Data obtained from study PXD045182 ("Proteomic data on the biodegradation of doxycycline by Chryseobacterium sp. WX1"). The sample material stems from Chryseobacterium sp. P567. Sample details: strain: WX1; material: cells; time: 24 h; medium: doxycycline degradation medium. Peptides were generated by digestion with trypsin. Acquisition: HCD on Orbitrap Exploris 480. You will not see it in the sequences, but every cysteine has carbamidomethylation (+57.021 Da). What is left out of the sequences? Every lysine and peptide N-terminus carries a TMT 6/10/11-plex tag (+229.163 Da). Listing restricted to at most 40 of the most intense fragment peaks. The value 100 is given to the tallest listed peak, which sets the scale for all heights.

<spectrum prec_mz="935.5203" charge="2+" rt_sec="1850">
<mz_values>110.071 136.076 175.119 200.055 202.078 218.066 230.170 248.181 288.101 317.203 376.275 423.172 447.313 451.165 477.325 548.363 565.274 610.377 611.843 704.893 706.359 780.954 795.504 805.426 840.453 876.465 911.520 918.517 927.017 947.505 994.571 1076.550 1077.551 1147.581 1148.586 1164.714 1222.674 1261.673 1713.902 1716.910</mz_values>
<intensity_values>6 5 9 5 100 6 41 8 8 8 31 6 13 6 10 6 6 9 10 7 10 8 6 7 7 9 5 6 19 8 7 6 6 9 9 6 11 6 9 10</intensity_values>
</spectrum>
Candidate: SSNTSVAAEALYAK (almost certain)
Mods: only the fixed ones; Precursor mass error: +0.6 ppm; Explained intensity: 42%; Bond coverage: 10 of 13; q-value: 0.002; Residues whose order the peaks leave open: S2-S5
Matched peaks:
| m/z | ion |
|---|---|
| 136.076 | imm(Y) |
| 230.170 | whole tag |
| 317.203 | b1 |
| 376.275 | y1 |
| 447.313 | y2 |
| 610.377 | y3 |
| 706.359 | b5 |
| 805.426 | b6 |
| 876.465 | b7 |
| 927.017 | p-17(2+) |
| 947.505 | b8 |
| 994.571 | y7 |
| 1076.550 | b9 |
| 1077.551 | b9 isotope |
| 1147.581 | b10 |
| 1148.586 | b10 isotope |